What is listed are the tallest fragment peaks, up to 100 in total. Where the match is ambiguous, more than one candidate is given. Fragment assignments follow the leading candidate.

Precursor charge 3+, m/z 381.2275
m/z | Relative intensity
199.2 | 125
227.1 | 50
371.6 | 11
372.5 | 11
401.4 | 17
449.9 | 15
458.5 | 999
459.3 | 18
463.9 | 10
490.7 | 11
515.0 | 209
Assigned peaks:
mz,ion
458.5,y8^2+
515.0,y9^2+
227.1,b2
199.2,a2
Proposed peptide: LINERGNVVK (strong)
Formula: C49H88N16O15
Intensity explained: 94%
Bonds covered: 2 of 9
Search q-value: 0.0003
Protein: Protein AroA(G) (aroA, P39912)
Measured neutral mass: 1140.661 Da
Order not fixed by the main ion series: N3-K10

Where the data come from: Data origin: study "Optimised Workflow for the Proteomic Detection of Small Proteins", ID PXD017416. The sample is from Bacillus subtilis subsp. subtilis str. 168. Conditions of this sample: strain: 168 trp+; material: cells (intracellular proteins); extract: Lys-C digest; method: LTQ Orbitrap Elite, CID. Fragmentation was carried out by CID. Fragment masses are of low resolution, good to about 0.5 m/z.